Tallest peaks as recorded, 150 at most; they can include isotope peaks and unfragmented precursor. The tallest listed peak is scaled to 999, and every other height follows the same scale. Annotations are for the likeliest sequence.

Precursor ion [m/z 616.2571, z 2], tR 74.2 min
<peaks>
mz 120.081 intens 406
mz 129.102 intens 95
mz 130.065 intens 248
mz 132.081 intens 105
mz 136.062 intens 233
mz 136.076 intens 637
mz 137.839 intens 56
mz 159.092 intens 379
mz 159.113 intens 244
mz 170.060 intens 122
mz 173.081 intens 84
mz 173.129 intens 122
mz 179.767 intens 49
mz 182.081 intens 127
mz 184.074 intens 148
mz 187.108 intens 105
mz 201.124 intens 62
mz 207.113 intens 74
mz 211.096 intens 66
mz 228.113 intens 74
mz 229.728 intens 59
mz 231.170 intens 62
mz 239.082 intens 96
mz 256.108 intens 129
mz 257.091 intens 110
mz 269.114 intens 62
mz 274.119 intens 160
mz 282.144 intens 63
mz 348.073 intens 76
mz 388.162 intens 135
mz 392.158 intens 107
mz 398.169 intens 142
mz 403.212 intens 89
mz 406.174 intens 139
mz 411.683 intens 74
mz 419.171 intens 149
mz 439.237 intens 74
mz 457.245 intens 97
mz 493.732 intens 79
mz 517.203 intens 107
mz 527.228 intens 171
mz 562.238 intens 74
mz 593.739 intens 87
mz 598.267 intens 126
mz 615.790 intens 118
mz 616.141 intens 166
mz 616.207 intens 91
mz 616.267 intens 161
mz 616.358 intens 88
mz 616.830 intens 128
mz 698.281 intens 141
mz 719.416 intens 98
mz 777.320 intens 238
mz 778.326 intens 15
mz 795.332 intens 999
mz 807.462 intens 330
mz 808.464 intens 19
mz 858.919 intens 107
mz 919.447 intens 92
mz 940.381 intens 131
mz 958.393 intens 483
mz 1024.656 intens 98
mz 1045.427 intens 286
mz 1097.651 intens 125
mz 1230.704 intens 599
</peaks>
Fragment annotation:
y(6) 795.332
Y immonium 136.076
y(7) 958.393
W immonium 159.092
y(8) 1045.427
y(6)-H2O 777.320
int PYEH 527.228
b(2) 274.119
b(3)-H2O 419.171
y(6) 2+ 398.169
y(5) 698.281
y(3) 406.174
y(3)-H2O 388.162
y(7)-H2O 940.381
b(2)-H2O 256.108
y(1) 182.081
y(4)-H2O 517.203
y(2) 269.114
y(6)-H2O iso1 778.326
Sequence: WSYPYEHSY, probability 99%
Modified residues: none
Molecular formula: C60H70N12O17
Precursor mass error: +1.2 ppm
Bonds covered: 7 of 8
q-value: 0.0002
From protein: Atlastin-2 (ATL2, Q8NHH9)
Neutral mass: 1230.500 Da
Residues whose order the peaks leave open: Y5-E6

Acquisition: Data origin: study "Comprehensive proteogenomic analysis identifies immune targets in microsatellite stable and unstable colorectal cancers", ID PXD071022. The sample was prepared from Homo sapiens. Conditions of this sample: material: primary tumor tissue (colon); clinical group: gastrointestinal stromal tumor; extract: HLA class I peptides (W6/32 immunoprecipitation). The peptides under study were measured in the absence of a protease digestion step. The measurements were made on Orbitrap Ascend.